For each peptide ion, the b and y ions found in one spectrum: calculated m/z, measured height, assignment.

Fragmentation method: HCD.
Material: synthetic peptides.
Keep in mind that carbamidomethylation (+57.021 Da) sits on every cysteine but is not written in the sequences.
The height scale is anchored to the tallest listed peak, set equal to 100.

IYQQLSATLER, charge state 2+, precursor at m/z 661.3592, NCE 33
175.119	34	y1
277.155	20	b2
304.162	6	y2
405.213	15	b3
417.246	10	y3
459.256	6	y8^2
518.293	17	y4
533.272	11	b4
589.330	19	y5
676.362	100	y6
789.446	67	y7
917.505	83	y8
1045.564	52	y9
1208.627	15	y10

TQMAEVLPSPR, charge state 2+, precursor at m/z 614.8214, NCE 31
175.119	21	y1
230.114	100	b2
272.172	7	y2
359.204	2	y3
361.154	11	b3
432.191	4	b4
456.257	39	y4
561.234	1	b5
564.298	1	y10^2
569.341	19	y5
668.409	17	y6
773.386	4	b7
797.452	25	y7
868.489	30	y8
999.529	54	y9
1127.588	1	y10

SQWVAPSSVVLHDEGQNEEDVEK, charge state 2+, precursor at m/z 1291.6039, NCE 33
147.113	9	y1
216.098	100	b2
276.155	12	y2
375.224	12	y3
402.177	81	b3
490.251	14	y4
501.246	19	b4
572.283	22	b5
1005.966	20	y18^2
1041.485	21	y19^2
1047.459	19	y9
1176.501	17	y10
1428.587	28	y12
1541.671	12	y13

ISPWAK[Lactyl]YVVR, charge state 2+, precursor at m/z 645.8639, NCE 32
175.119	27	y1
201.123	25	b2
274.187	8	y2
298.176	1	b3
373.256	6	y3
484.255	3	b4
497.279	16	y7^2
536.319	12	y4
545.806	100	y8^2
555.293	5	b5
589.322	4	y9^2
736.435	23	y5
807.472	65	y6
993.552	32	y7
1090.604	27	y8
1177.636	6	y9

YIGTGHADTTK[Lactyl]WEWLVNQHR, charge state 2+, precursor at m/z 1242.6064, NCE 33
175.119	100	y1
554.279	41	y4
629.304	33	b6
653.348	43	y5
766.432	23	y6
815.368	22	b8
952.511	34	y7
1081.554	37	y8
1104.533	19	y18^2
1267.633	60	y9
1855.909	26	y14

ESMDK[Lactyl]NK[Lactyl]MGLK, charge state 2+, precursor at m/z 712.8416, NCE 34
147.113	71	y1
217.082	23	b2
260.197	20	y2
317.218	86	y3
448.259	62	y4
539.284	8	y8^2
604.804	8	y9^2
648.375	46	y5
762.418	100	y6
962.534	54	y7
1077.561	78	y8
1208.601	20	y9

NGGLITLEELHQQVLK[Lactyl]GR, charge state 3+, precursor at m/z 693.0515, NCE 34
172.072	76	b2
175.119	52	y1
229.093	100	b3
232.140	21	y2
342.177	35	b4
432.257	15	y3
519.296	35	y8^2
545.341	26	y4
640.359	11	y10^2
644.409	19	y5
704.881	21	y11^2
761.423	33	y12^2
772.468	30	y6
811.947	77	y13^2
823.449	21	b15^2
868.489	54	y14^2
900.526	54	y7
953.541	8	y16^2
1037.585	67	y8
1150.669	22	y9
1279.712	8	y10
1408.754	21	y11

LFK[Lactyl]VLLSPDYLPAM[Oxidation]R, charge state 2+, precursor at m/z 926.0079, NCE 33
175.119	16	y1
261.160	9	b2
461.276	100	b3
490.244	26	y4
560.344	29	b4
603.328	6	y5
673.428	15	b5
766.392	16	y6
786.512	2	b6
881.419	4	y7
978.471	44	y8
1065.503	46	y9
1178.587	28	y10
1291.672	25	y11
1390.740	11	y12

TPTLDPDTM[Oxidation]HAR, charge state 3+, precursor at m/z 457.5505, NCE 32
175.119	68	y1
192.111	8	y3^2
199.108	40	b2
246.156	19	y2
300.155	1	b3
316.153	14	y5^2
373.666	2	y6^2
383.215	21	y3
422.193	100	y7^2
479.706	14	y8^2
528.266	19	b5
536.248	3	y9^2
586.772	3	y10^2
631.298	4	y5
740.346	1	b7
746.325	13	y6
843.378	28	y7
958.405	6	y8

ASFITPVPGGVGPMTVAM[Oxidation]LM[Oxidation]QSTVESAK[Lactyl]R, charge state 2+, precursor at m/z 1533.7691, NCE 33
175.119	70	y1
306.145	60	b3
375.235	36	y2
419.229	67	b4
446.272	29	y3
520.277	83	b5
533.304	80	y4
617.329	38	b6
662.347	64	y5
716.398	26	b7
761.415	30	y6
949.495	49	y8
1077.553	65	y9
1127.547	25	y21^2
1176.074	100	y22^2
1224.589	30	y10
1337.673	28	y11
1555.745	29	y13

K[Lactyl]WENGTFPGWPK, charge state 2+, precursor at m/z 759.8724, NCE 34
147.113	26	y1
244.166	99	y2
387.203	32	b2
430.245	13	y3
487.266	7	y4
516.245	21	b3
584.319	100	y5
731.388	13	y6
832.435	6	y7
889.457	19	y8
1003.500	27	y9
1132.542	50	y10
1318.621	16	y11
1372.632	3	b11

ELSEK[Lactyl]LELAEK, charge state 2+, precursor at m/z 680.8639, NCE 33
147.113	27	y1
243.134	35	b2
276.155	21	y2
330.166	15	b3
347.193	46	y3
451.763	13	y7^2
459.209	2	b4
460.277	53	y4
559.801	4	y9^2
589.319	63	y5
659.325	12	b5
702.403	100	y6
772.409	5	b6
902.519	71	y7
1014.535	5	b8
1031.562	29	y8
1118.594	98	y9
1231.678	3	y10